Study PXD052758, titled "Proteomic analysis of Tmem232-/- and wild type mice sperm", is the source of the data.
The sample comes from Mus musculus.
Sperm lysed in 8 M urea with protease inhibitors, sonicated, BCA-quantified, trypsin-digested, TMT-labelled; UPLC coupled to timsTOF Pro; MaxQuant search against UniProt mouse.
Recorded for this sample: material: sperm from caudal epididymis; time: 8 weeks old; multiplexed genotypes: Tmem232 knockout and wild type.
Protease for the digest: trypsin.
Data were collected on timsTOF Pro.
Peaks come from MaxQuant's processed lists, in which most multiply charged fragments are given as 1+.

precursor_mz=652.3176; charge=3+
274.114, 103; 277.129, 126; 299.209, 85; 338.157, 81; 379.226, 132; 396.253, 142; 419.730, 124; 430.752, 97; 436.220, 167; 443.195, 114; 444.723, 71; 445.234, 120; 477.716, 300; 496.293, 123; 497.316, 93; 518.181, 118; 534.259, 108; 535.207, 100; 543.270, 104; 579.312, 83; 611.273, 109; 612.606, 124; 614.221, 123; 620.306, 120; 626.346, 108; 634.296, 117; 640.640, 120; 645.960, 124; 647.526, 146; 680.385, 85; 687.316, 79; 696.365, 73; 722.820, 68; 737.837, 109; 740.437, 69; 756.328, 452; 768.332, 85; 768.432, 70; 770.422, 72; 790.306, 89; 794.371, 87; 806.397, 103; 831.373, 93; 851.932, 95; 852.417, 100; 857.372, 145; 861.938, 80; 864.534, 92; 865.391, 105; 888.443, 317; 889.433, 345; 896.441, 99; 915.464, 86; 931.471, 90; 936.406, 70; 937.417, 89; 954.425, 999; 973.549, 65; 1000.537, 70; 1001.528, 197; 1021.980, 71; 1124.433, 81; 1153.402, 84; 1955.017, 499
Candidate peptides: no reliable match